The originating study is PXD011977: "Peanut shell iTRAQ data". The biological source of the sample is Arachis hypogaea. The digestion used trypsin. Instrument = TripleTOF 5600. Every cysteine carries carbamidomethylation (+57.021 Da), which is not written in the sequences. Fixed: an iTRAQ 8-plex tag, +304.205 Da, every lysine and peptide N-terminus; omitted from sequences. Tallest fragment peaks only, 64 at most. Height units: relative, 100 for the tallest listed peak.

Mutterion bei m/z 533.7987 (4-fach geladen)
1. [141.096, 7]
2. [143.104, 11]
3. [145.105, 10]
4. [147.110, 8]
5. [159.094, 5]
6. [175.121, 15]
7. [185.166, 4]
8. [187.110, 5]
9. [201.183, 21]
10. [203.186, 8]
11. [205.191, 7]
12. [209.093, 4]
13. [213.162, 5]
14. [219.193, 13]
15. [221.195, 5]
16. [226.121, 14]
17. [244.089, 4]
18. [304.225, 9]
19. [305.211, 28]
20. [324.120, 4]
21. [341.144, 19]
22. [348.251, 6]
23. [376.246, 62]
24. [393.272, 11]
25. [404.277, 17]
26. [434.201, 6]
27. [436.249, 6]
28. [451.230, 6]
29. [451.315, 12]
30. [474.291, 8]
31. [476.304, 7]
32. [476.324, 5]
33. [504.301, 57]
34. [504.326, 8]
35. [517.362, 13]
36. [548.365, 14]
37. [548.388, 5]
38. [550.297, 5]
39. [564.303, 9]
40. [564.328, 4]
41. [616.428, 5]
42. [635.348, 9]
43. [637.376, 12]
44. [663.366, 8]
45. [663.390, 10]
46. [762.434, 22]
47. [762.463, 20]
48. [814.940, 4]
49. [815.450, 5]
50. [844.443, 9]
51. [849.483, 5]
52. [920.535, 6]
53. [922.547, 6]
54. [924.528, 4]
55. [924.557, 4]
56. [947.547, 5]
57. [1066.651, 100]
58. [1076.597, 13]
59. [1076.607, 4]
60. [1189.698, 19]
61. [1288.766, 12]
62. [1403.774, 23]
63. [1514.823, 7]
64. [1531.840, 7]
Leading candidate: AQPQDVIEGWRPK (confidence 0.99)
Modified residues: only the fixed ones
Chemical formula: C82[13C]14H154N26[15N]2O26
Cleavages seen: 10 of 12
Precursor neutral mass: 2131.166 Da
Order taken from the database: G9-R11
Fragment annotation: 159.094 Imm-W, 305.211 tag ion, 341.144 int PQD, 348.251 a1, 376.246 b1, 451.315 y1, 474.291 y5(2+), 476.304 a2, 504.301 b2, 548.365 y2, 814.940 y11(2+), 844.443 b5, 947.547 y5, 1076.607 y6, 1189.698 y7, 1288.766 y8, 1403.774 y9, 1514.823 y10-NH3, 1531.840 y10